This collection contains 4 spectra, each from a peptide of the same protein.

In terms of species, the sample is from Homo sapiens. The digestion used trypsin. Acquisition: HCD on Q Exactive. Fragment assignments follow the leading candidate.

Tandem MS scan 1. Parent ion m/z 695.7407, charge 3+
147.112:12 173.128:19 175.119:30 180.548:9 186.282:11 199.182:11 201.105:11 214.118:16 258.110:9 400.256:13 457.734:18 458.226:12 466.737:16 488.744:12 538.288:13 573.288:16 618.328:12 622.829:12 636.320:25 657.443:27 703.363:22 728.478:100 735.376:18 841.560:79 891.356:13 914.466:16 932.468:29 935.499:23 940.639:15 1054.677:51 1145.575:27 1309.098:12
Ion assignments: {"y1": 175.119, "internal VN": 214.118, "internal EQ": 258.110, "b4": 400.256, "b9-H2O++": 457.734, "b9-NH3++": 458.226, "b9++": 466.737, "b11++": 573.288, "b12++": 622.829, "y5": 657.443, "b7": 703.363, "y6": 728.478, "y7": 841.560, "b9-H2O": 914.466, "b9": 932.468, "y8": 940.639, "y9": 1054.677, "b11": 1145.575}
Proposed sequence: KTGLSSEQTVNVLAQILKR (confident)

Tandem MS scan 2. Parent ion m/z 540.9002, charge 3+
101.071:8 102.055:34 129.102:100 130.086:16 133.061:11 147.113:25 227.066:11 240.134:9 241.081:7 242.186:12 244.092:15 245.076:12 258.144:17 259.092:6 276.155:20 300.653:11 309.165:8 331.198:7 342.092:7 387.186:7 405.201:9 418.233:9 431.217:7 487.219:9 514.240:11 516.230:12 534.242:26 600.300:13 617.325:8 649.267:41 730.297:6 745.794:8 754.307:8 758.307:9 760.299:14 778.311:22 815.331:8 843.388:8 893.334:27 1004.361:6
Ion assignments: {"Q immonium": 101.071, "E immonium": 102.055, "y1-H2O": 129.102, "y1-NH3": 130.086, "y1": 147.113, "internal DE-H2O": 227.066, "internal EE-H2O": 241.081, "b2": 242.186, "internal DQ": 244.092, "internal DE": 245.076, "y2-H2O": 258.144, "internal EE": 259.092, "y2": 276.155, "b5++": 300.653, "y3-H2O": 387.186, "y3": 405.201, "y4-H2O": 516.230, "y4": 534.242, "b5": 600.300, "y5": 649.267, "y12-NH3++": 745.794, "y12++": 754.307, "y6-H2O": 760.299, "y6": 778.311, "b7": 843.388, "y7": 893.334, "y8-NH3": 1004.361}
Proposed sequence: LKDQDQDEDEEEK (confident)

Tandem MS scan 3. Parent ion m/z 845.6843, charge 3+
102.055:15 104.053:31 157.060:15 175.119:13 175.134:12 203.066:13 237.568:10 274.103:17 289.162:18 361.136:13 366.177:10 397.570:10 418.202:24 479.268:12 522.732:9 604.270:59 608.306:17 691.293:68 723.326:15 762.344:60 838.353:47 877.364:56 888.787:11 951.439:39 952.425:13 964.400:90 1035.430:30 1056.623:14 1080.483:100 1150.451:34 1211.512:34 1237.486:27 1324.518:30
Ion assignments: {"E immonium": 102.055, "M immonium": 104.053, "y1": 175.119, "internal SD": 203.066, "internal SDA": 274.103, "y3": 289.162, "internal SSDA": 361.136, "b3": 366.177, "y4": 418.202, "b4": 479.268, "y6": 604.270, "b5": 608.306, "y7": 691.293, "b6": 723.326, "y8": 762.344, "b7": 838.353, "y9": 877.364, "b8": 951.439, "y10": 964.400, "y11": 1035.430, "b9": 1080.483, "y12": 1150.451, "b10": 1211.512, "y13": 1237.486, "y14": 1324.518}
Proposed sequence: IHDLEDDLEMSSDASDASGEEGGR (confident)

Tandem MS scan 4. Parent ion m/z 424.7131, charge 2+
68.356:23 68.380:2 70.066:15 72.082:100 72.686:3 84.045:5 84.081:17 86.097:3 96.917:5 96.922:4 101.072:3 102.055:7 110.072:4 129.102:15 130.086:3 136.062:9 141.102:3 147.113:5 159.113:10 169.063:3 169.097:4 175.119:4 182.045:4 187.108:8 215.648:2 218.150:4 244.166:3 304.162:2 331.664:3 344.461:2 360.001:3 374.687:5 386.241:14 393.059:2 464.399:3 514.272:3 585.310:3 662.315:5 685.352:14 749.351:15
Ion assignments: {"P immonium": 70.066, "V immonium": 72.082, "E-H2O immonium": 84.045, "K-NH3 immonium": 84.081, "E immonium": 102.055, "y1-H2O": 129.102, "y1-NH3": 130.086, "y1": 147.113, "a2": 159.113, "b2-H2O": 169.097, "b2": 187.108, "y2": 218.150, "y6++": 331.664, "y4": 386.241, "y6": 662.315, "y7-CH4SO": 685.352, "y7": 749.351}
Proposed sequence: VSEM(+15.99)PAAK (confident)

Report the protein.
General transcription factor IIF subunit 1 (GTF2F1, P35269).

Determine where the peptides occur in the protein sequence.
LKDQDQDEDEEEK (182-194), IHDLEDDLEMSSDASDASGEEGGR (207-230), VSEMPAAK (414-421), KTGLSSEQTVNVLAQILKR (481-499).

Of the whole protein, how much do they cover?
64 of the 517 residues, or 12%.